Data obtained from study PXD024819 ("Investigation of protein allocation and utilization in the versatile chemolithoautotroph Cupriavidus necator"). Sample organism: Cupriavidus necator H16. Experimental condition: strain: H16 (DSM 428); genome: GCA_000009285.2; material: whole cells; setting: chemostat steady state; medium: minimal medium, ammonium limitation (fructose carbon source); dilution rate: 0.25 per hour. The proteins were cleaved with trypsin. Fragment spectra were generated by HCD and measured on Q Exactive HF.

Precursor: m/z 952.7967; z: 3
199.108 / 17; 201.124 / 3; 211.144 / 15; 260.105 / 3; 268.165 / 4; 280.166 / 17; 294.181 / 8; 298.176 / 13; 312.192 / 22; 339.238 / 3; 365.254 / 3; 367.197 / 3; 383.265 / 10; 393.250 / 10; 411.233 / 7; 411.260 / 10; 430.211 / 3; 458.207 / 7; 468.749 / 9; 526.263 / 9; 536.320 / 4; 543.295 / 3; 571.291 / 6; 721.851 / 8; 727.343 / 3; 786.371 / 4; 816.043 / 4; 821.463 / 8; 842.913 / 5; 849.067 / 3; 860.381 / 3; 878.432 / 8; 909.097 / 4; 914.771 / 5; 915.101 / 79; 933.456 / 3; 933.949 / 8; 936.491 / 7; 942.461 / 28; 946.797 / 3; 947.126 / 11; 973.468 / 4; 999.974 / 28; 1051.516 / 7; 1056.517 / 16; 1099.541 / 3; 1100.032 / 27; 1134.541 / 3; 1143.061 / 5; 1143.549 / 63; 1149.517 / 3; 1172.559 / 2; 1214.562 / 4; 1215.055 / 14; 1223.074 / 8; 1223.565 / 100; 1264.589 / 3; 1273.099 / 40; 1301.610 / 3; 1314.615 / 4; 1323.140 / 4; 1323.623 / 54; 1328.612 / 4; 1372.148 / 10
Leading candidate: IPTVC[+57.0215]SSLDQALEYLDN[+0.9840]DREFLTR 99%
PTMs: carbamidomethylation on C5 and deamidation on N17 | Chemical formula: C123H194N32O44S | Calculated monoisotopic mass: 2855.3647 Da | Observed mass: 2855.368 Da
Ions assigned: 199.11: internal PT; 201.12: internal TV; 211.14: b2; 260.11: internal VC[+57.0215]; 280.17: internal PTV-H2O; 294.18: b3-H2O; 298.18: internal PTV; 312.19: b3; 383.27: a4; 393.25: b4-H2O; 411.23: y6(2+); 411.26: b4; 458.21: internal PTVC[+57.0215]; 468.75: y7(2+); 526.26: y8(2+); 536.32: y4; 543.30: a5; 571.29: b5; 721.85: y11(2+); 727.34: b7-H2O; 786.37: y12(2+); 821.46: y6; 842.91: y13(2+); 849.07: y21(3+); 878.43: y14(2+); 915.10: y23(3+); 933.46: y15-H2O(2+); 933.95: y15-NH3(2+); 936.49: y7; 942.46: y15(2+); 946.80: precursor-H2O(3+); 947.13: precursor-NH3(3+); 973.47: b9; 999.97: y16(2+); 1051.52: y8; 1056.52: y17(2+); 1100.03: y18(2+); 1134.54: y19-H2O(2+); 1143.55: y19(2+); 1149.52: y9-NH3; 1172.56: b11; 1214.56: y20-H2O(2+); 1215.06: y20-NH3(2+); 1223.57: y20(2+); 1264.59: y21-NH3(2+); 1273.10: y21(2+); 1314.62: y22-H2O(2+); 1323.62: y22(2+); 1372.15: y23(2+)